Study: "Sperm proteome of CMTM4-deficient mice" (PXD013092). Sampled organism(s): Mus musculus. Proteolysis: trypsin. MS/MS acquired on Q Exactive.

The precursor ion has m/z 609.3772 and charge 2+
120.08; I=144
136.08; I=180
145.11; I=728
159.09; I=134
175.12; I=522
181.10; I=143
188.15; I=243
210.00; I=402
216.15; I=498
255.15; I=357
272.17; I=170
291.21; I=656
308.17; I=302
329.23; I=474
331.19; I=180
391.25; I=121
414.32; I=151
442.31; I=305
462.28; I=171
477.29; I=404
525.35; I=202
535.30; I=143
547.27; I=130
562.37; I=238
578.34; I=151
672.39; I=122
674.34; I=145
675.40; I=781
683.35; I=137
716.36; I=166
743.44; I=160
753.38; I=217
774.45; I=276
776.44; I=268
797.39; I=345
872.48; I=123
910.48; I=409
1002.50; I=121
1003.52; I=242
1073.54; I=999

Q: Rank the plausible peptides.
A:
1) [+144.1021]-ALLTPTWK[+144.1021]	99%

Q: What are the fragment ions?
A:
m/z 145.11: intact tag
m/z 159.09: immonium W
m/z 188.15: a1
m/z 216.15: b1
m/z 291.21: y1
m/z 329.23: b2
m/z 414.32: a3
m/z 442.31: b3
m/z 477.29: y2
m/z 525.35: b4-H2O
m/z 578.34: y3
m/z 675.40: y4
m/z 776.44: y5

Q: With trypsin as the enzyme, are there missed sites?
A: Count: 0.

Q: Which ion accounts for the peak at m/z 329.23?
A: m/z 329.23 is assigned as b2, that is, the first 2 residues (AL), charge 1+.

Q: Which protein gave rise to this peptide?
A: Acrosin-binding protein (Acrbp, Q3V140), residues 47 to 54.

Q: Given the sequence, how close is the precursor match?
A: Theory gives m/z 609.3784; the error is then -2.0 ppm.